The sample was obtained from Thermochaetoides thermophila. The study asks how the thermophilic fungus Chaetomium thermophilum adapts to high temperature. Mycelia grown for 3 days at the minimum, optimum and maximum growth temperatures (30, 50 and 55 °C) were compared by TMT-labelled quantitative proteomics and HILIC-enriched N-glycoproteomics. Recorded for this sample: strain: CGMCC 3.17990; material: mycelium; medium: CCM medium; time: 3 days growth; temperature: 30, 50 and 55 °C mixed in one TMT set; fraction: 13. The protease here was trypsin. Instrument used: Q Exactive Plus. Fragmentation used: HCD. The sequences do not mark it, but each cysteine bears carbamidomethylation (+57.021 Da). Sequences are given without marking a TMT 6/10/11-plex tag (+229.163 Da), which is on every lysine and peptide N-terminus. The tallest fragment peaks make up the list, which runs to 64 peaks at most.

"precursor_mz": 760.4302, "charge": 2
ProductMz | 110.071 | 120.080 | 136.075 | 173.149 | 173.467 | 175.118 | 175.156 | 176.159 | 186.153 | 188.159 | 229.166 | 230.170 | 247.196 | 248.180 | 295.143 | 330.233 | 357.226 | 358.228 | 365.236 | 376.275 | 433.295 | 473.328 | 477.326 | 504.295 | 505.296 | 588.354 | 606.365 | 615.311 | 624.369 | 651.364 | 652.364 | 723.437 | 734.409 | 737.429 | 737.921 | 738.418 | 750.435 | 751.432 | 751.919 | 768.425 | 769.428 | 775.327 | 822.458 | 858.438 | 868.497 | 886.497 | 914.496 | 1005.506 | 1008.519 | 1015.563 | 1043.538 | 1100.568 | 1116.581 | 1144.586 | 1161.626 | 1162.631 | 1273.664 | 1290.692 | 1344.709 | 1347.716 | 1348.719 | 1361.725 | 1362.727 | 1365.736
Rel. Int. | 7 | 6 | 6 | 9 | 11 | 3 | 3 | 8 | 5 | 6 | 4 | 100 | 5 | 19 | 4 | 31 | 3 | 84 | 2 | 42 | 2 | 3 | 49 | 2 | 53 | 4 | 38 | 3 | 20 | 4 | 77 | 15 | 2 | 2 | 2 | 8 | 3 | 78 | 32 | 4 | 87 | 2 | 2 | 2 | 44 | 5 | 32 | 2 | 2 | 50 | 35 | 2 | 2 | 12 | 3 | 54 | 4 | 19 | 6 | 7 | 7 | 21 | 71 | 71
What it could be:
1. QFFVYETK, very strong, 99%
Mods: only the fixed ones | Theoretical neutral mass: 1518.8488 Da | Cleavages seen: 7 of 7 | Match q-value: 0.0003 | Protein: Mannose-1-phosphate guanyltransferase (CTHT_0063970, G0SEJ5) | Position in protein: 266-273 | Taxon: Chaetomium thermophilum | Neutral mass: 1518.846 Da | Order taken from the database: none
Annotation:
  230.170 whole tag
  769.428 y4
  358.228 b1
  751.432 b4
  652.364 b3
  1162.631 y7
  505.296 b2
  1015.563 y6
  477.326 y2
  868.497 y5
  376.275 y1
  606.365 y3
  1043.538 b6
  914.496 b5
  751.919 precursor-NH3^2
  330.233 a1
  624.369 a3
  723.437 a4
  1144.586 b7
  120.080 immonium F
  136.075 immonium Y
  886.497 a5
  588.354 y3-H2O
  295.143 int FF
  734.409 b4-NH3